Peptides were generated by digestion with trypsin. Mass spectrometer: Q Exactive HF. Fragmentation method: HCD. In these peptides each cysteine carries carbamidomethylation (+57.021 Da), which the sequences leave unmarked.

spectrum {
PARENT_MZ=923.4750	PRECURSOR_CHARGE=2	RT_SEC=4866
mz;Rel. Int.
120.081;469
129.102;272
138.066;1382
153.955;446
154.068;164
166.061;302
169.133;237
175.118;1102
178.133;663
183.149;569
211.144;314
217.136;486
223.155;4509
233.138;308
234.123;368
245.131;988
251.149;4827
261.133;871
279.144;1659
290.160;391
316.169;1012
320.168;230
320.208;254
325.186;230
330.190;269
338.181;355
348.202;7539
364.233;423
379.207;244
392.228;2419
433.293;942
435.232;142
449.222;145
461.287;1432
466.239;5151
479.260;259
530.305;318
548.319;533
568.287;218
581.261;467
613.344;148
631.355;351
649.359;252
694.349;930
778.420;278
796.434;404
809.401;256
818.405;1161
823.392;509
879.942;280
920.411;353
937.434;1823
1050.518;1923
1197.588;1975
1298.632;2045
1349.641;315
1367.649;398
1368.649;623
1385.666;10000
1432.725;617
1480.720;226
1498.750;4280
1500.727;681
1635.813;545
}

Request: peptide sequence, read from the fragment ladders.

For precursor m/z 923.4750 and charge 2+: neutral mass 1844.935 Da.

y ions: C-terminus first, starting mass water plus a proton (19.018):
y1 175.118: +156.100 = R
y3 379.207: +204.089 = a gap that may be F + G (this step gives no order)
y4 466.239: +87.032 = S
y5 581.261: +115.022 = D
y6 694.349: +113.088 = L/I
y7 823.392: +129.043 = E
y8 937.434: +114.042 = N
y9 1050.518: +113.084 = L/I
y10 1197.588: +147.070 = F
y11 1298.632: +101.044 = T
y12 1385.666: +87.034 = S
y13 1498.750: +113.084 = L/I
y14 1635.813: +137.063 = H
MH+ exceeds the last y ion by 210.13, corresponding to a gap that may be L/I + P (this step gives no order)

The b ions, taken from the N-terminus, build up from a proton (1.007):
b2 211.144: +210.137 = a gap that may be L/I + P (this step gives no order)
b3 348.202: +137.058 = H
b4 461.287: +113.085 = L/I
b5 548.319: +87.032 = S
b6 649.359: +101.040 = T
b7 796.434: +147.075 = F

Combined: [210.137 Da]HLSTFLNELDS[204.089 Da]R. These steps give only the mass of each gap. L is written for L/I.

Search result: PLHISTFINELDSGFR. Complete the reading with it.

- PL: calculated 210.137, observed 210.137
- GF: calculated 204.090, observed 204.089
Whole peptide: calculated 1844.942 Da, measured 1844.935.

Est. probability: 0.99
Annotated peaks:
175.118	y1
379.207	y3
466.239	y4
581.261	y5
694.349	y6
823.392	y7
937.434	y8
1050.518	y9
1197.588	y10
1298.632	y11
1385.666	y12
1498.750	y13
1635.813	y14
818.405	y14^2
211.144	b2
348.202	b3
461.287	b4
548.319	b5
649.359	b6
796.434	b7
920.411	y8-17
1367.649	y12-18
1368.649	y12-17
809.401	y14-18^2
330.190	b3-18
530.305	b5-18
631.355	b6-18
778.420	b7-18
568.287	b10-17^2
183.149	a2
320.208	a3
433.293	a4
223.155	LH-28 internal
251.149	LH internal
320.168	HIS-18 internal
338.181	HIS internal
364.233	LHI internal
120.081	imm(F)